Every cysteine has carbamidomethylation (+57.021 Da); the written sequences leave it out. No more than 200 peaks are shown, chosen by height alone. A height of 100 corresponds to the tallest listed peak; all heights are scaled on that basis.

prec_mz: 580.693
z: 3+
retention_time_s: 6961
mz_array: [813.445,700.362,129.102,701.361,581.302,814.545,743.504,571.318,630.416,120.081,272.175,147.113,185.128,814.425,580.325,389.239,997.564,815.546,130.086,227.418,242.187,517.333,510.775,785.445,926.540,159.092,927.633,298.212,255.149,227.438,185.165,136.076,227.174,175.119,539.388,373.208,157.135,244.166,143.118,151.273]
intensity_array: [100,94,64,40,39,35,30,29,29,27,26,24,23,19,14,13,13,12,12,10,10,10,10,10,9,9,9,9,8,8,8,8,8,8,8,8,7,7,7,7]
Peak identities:
147.113: y1 +K
389.239: y3 +LE
517.333: y4 +K
630.416: y5 +L
743.504: y6 +L
814.545: y7 +A
927.633: y8 +L
571.318: b5
700.362: b6 +E
813.445: b7 +L
926.540: b8 +L
997.564: b9 +A
129.102: y1-H2O
130.086: y1-NH3
157.135: int. LA-CO
185.128: int. LA
227.174: int. LL
242.187: int. LK
298.212: int. LLA
701.361: b6 13C
815.546: y7 13C
Shortlist:
- SRVLDELLALLKLEK | almost certain
Calculated monoisotopic mass: 1739.0557 Da
Matched intensity: 71%
Bonds covered: 9 of 14
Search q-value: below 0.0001
Measured neutral mass: 1739.057 Da

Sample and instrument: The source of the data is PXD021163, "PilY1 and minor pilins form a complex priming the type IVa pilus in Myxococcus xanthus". The sample was sourced from Myxococcus xanthus DK 1622. Sample details: strain: DK1622 derivative. Digestion was done with trypsin. Tandem mass spectra were obtained on Q Exactive.